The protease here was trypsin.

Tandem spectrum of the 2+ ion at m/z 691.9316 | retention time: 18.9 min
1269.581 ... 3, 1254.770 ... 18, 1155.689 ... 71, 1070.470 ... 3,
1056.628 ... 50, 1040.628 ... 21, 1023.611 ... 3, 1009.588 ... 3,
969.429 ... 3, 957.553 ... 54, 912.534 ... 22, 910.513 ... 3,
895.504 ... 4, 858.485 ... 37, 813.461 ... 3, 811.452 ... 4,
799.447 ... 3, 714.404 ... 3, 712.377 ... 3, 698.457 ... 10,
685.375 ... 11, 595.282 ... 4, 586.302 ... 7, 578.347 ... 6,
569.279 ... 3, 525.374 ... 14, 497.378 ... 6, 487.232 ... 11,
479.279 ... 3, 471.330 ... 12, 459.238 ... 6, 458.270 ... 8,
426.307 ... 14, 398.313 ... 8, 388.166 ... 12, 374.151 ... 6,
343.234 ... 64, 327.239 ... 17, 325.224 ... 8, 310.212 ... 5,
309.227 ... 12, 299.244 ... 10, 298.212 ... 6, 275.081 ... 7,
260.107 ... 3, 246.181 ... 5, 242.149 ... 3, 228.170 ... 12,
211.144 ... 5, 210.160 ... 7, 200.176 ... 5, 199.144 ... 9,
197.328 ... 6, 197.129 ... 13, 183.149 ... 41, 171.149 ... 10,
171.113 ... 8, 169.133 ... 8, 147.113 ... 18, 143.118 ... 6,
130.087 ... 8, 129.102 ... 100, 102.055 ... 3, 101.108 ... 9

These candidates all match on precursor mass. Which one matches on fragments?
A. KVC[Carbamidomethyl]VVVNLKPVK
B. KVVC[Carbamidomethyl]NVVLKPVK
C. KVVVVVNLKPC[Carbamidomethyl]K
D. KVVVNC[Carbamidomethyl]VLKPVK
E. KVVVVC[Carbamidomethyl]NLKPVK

Option E, KVVVVC[Carbamidomethyl]NLKPVK. Matches (b and y ions) = 12 for A, 13 for B, 12 for C, 16 for D and 18 for E.

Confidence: confident
Assignments: a1 at 101.11 | y1-H2O at 129.10 | y1-NH3 at 130.09 | y1 at 147.11 | PV-CO internal at 169.13 | VV-CO internal at 171.15 | PV internal at 197.13 | VV internal at 199.14 | a2 at 200.18 | b2-H2O at 210.16 | b2-NH3 at 211.14 | b2 at 228.17 | y2 at 246.18 | VC[Carbamidomethyl] internal at 260.11 | C[Carbamidomethyl]N internal at 275.08 | VVV internal at 298.21 | a3 at 299.24 | b3-H2O at 309.23 | b3-NH3 at 310.21 | y3-H2O at 325.22 | b3 at 327.24 | y3 at 343.23 | VC[Carbamidomethyl]N internal at 374.15 | C[Carbamidomethyl]NL internal at 388.17 | a4 at 398.31 | b4 at 426.31 | y4 at 471.33 | y8^2 at 479.28 | VC[Carbamidomethyl]NL internal at 487.23 | a5 at 497.38 | b5 at 525.37 | y10^2 at 578.35 | y6 at 698.46 | b7 at 799.45 | y7 at 858.49 | b8-NH3 at 895.50 | b8 at 912.53 | y8 at 957.55 | b9 at 1040.63 | y9 at 1056.63 | y10 at 1155.69